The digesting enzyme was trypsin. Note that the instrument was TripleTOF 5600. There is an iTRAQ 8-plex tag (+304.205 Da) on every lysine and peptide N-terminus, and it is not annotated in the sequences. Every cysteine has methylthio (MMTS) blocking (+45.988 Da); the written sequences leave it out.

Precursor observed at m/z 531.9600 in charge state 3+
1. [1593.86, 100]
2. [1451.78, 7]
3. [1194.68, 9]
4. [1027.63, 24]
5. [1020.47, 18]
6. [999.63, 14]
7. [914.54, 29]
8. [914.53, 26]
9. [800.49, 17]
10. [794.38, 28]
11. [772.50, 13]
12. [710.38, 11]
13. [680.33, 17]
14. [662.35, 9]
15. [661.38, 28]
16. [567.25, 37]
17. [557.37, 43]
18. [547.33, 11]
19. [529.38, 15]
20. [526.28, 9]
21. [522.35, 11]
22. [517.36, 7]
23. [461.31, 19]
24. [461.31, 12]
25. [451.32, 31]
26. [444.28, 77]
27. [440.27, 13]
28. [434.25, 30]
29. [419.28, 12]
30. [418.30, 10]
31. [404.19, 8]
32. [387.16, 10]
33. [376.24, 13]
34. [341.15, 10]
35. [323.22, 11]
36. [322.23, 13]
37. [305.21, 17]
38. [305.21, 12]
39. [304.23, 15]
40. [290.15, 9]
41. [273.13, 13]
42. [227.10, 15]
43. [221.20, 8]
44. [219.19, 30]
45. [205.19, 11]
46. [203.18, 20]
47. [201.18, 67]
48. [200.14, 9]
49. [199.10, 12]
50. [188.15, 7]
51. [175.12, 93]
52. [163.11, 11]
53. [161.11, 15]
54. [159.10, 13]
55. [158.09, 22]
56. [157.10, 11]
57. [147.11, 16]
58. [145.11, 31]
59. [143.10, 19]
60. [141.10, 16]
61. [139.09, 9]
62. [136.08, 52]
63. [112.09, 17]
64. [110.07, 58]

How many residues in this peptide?
It has 10 residues.

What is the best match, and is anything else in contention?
{"RLPENLYNDR": "99%"}

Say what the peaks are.
175.12 y1; 404.19 y3; 567.25 y4; 680.33 y5; 794.38 y6; 1020.47 y8; 461.31 b1; 800.49 b4; 914.54 b5; 1027.63 b6; 710.38 b9 2+; 158.09 y1-NH3; 387.16 y3-NH3; 557.37 b2-NH3; 772.50 a4; 999.63 a6; 526.28 precursor-NH3 3+; 1593.86 precursor; 341.15 internal PEN; 112.09 immonium R-NH3; 136.08 immonium Y; 305.21 cleaved tag